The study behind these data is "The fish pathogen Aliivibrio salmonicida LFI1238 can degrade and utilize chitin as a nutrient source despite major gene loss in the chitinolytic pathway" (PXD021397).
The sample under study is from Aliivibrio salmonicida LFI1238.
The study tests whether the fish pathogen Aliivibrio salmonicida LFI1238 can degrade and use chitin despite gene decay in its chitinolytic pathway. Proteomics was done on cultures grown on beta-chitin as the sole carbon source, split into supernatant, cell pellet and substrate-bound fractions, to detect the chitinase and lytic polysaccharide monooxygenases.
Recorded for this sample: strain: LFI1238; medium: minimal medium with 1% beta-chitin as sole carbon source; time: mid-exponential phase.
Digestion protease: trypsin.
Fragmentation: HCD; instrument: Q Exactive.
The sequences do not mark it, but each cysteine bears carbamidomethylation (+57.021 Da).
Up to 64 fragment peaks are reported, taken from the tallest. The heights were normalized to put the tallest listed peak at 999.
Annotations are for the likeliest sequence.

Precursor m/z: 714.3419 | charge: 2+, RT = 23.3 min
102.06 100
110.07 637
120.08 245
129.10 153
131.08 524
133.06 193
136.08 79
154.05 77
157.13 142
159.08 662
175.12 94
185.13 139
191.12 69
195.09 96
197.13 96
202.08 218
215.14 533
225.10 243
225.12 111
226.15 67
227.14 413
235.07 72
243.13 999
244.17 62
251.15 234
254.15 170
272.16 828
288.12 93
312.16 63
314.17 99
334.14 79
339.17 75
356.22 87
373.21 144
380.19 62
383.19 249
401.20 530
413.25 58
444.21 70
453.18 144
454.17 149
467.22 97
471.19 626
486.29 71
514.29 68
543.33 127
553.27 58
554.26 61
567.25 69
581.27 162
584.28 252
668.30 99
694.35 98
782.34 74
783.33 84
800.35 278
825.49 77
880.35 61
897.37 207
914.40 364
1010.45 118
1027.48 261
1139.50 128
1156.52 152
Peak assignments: immonium E = 102.06, immonium H = 110.07, a2 = 131.08, y1 = 133.06, internal-AI-CO = 157.13, b2 = 159.08, internal-AI = 185.13, internal-NS = 202.08, internal-IE-CO = 215.14, internal-HS = 225.10, internal-IE-H2O = 225.12, internal-IE = 243.13, a3 = 244.17, internal-LH = 251.15, b3-H2O = 254.15, b3 = 272.16, internal-AIE = 314.17, y3 = 334.14, internal-IEL = 356.22, a4 = 373.21, internal-ELH = 380.19, b4-H2O = 383.19, b4 = 401.20, internal-ELNS = 444.21, y4-H2O = 453.18, y4-NH3 = 454.17, internal-SELH = 467.22, y4 = 471.19, a5 = 486.29, b5 = 514.29, y5-NH3 = 567.25, y5 = 584.28, y7-H2O = 782.34, y7-NH3 = 783.33, y7 = 800.35, y8-NH3 = 897.37, y8 = 914.40, y9-NH3 = 1010.45, y9 = 1027.48, y10-NH3 = 1139.50, y10 = 1156.52
First choice: SAIELNSELHSNN, 99%
Elemental formula: C58H94N18O24
Precursor error: +0.3 ppm
Intensity explained: 80%
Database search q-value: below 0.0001
Protein match: 2,3,4,5-tetrahydropyridine-2,6-dicarboxylate N-succinyltransferase (dapD, B6EGE4)
Location: 338-350
Species: Aliivibrio salmonicida
Order not shown by the fragments: S1-A2, S7-E8, S11-N12